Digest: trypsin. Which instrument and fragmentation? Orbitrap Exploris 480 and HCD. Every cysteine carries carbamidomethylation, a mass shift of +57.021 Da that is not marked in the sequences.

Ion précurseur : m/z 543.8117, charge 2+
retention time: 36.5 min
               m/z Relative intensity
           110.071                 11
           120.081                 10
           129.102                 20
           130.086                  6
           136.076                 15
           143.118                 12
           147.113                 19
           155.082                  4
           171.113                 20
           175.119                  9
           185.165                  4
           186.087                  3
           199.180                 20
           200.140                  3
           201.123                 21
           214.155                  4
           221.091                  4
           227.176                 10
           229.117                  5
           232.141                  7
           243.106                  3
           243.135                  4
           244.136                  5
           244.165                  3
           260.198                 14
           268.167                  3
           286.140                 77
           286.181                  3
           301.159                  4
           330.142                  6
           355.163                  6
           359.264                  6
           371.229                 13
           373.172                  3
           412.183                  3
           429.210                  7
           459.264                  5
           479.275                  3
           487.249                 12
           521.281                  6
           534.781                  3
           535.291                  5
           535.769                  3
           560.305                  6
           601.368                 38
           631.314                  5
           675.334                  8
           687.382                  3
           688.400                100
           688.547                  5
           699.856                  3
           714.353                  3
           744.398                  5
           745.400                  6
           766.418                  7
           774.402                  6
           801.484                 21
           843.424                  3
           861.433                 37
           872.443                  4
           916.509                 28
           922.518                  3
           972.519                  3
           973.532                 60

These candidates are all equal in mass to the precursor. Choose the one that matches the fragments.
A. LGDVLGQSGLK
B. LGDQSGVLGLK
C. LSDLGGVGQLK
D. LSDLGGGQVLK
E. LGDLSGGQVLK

E, that is, LGDLSGGQVLK. How many b and y ions match? 7 for A, 7 for B, 5 for C, 6 for D and 10 for E.

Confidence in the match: confident, 99%
Fragment matches:
mz,ion
129.10,y1-18
130.09,y1-17
143.12,a2
147.11,y1
171.11,b2
186.09,int(GQ)
201.12,int(LS)
229.12,int(DL)
260.20,y2
286.14,b3
330.14,int(SGGQ)
359.26,y3
373.17,int(GDLS)
601.37,y6
688.40,y7
801.48,y8
916.51,y9
973.53,y10